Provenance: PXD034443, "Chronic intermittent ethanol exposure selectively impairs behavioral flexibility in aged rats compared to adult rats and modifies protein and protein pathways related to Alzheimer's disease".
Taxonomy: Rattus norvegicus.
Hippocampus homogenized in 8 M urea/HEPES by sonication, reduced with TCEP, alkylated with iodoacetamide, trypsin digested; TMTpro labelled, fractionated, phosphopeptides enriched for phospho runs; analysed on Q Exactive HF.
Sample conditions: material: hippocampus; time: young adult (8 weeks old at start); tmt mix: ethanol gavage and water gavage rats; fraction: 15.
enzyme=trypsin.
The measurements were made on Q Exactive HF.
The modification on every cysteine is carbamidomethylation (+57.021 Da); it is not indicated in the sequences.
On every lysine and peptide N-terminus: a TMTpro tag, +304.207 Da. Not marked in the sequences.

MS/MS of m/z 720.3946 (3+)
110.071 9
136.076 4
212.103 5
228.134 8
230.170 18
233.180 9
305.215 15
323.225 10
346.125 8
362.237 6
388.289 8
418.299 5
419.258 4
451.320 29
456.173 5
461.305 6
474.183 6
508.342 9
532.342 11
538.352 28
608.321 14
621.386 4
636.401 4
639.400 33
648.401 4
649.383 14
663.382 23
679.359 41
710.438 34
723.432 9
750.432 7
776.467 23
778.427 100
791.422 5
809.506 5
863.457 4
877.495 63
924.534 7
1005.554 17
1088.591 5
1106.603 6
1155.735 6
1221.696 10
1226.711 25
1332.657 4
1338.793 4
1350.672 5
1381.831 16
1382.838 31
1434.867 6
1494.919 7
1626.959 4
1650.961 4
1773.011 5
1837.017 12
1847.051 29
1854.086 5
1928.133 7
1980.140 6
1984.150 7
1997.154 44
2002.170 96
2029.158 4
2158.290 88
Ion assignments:
305.215,intact tag
346.125,int(TED)
451.320,y1
474.183,int(QTED)
538.352,y2
608.321,b3
621.386,y3-18
639.400,y3
679.359,b4
710.438,y4
750.432,a5
778.427,b5
809.506,y5
877.495,b6
924.534,y6
1005.554,b7
1088.591,b8-18
1106.603,b8
1332.657,b10-18
1350.672,b10
Top hit: TSDAVVQTEDVATSK - 99%
Modifications: only the fixed ones
Elemental formula: C79[13C]14H157N19[15N]4O34
Calculated mass: 2158.1614 Da
Explained intensity: 41%
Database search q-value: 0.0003
Protein match: APC regulator of WNT signaling pathway 2 (Apc2, A0ABK0LAD0)
Residues: 2270-2284
Measured neutral mass: 2158.162 Da
Residues the ladder does not order: T1-D3
Probable co-eluting peptide: GGIMLPEKSQGK, 3+, precursor 719.77. Ions: b2 419.258, y2 508.342, b3 532.342, y3 636.401, b4 663.382, y4 723.432, b5 776.467, y5 1155.735, y7 1381.831, b8 1434.867, y8 1494.919